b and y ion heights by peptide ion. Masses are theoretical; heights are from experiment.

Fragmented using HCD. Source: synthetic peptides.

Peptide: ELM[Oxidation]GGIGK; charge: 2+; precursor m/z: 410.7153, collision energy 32
147.11  0.200 y1;
204.13  0.890 y2;
243.13  0.047 b2;
289.65  0.080 y6++;
317.22  0.164 y3;
346.19  0.060 y7++;
374.24  0.177 y4;
390.17  0.010 b3;
431.26  1.000 y5;
504.21  0.006 b5;
578.30  0.390 y6;
691.38  0.019 y7

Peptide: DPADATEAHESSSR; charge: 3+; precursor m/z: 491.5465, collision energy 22
213.09  0.257 b2;
284.12  0.241 b3;
351.66  0.059 y6++;
387.18  0.108 y7++;
399.15  0.128 b4;
436.22  0.059 y4;
451.70  0.132 y8++;
454.69  0.040 b9++;
470.19  0.070 b5;
502.23  0.294 y9++;
537.74  0.487 y10++;
565.26  0.105 y5;
595.26  0.922 y11++;
630.78  1.000 y12++;
679.30  0.055 y13++;
702.32  0.058 y6

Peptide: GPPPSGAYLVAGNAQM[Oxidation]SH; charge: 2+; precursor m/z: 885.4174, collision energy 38
155.08  1.000 b2;
156.08  0.440 y1;
243.11  0.306 y2;
252.13  0.189 b3;
349.19  0.042 b4;
390.14  0.114 y3;
493.24  0.028 b6;
518.20  0.035 y4;
564.28  0.025 b7;
703.28  0.025 y6;
727.34  0.026 b8;
760.30  0.070 y7;
808.38  0.017 y16++;
831.34  0.093 y8;
840.43  0.029 b9;
930.41  0.042 y9;
939.49  0.015 b10;
1043.49  0.019 y10;
1421.65  0.009 y14;
1518.70  0.015 y15;
1615.75  0.012 y16

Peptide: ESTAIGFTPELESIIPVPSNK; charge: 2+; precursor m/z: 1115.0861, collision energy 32
147.11  0.011 y1;
217.08  0.017 b2;
261.16  0.056 y2;
318.13  0.075 b3;
348.19  0.042 y3;
389.17  0.184 b4;
445.24  1.000 y4;
502.25  0.047 b5;
544.31  0.028 y5;
559.27  0.032 b6;
641.36  0.839 y6;
706.34  0.020 b7;
711.90  0.017 y13++;
754.45  0.184 y7;
807.39  0.031 b8;
867.53  0.015 y8;
954.56  0.068 y9;
1033.48  0.004 b10;
1083.60  0.039 y10;
1146.57  0.007 b11;
1196.69  0.028 y11;
1275.61  0.004 b12;
1325.73  0.011 y12;
1422.78  0.272 y13;
1475.73  0.004 b14;
1523.83  0.102 y14;
1670.90  0.031 y15;
1727.92  0.107 y16;
1841.01  0.014 y17

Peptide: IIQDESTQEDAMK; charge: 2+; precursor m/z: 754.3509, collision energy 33
147.11  0.266 y1;
227.18  0.564 b2;
278.15  0.210 y2;
349.19  0.331 y3;
355.23  0.174 b3;
455.20  0.019 y8++;
464.22  0.387 y4;
470.26  0.076 b4;
593.26  0.426 y5;
599.30  0.023 b5;
641.27  0.065 y11++;
697.81  0.040 y12++;
721.32  0.349 y6;
822.37  0.452 y7;
909.40  0.771 y8;
1038.44  0.442 y9;
1153.47  1.000 y10;
1230.55  0.014 b11;
1281.53  0.538 y11;
1394.61  0.065 y12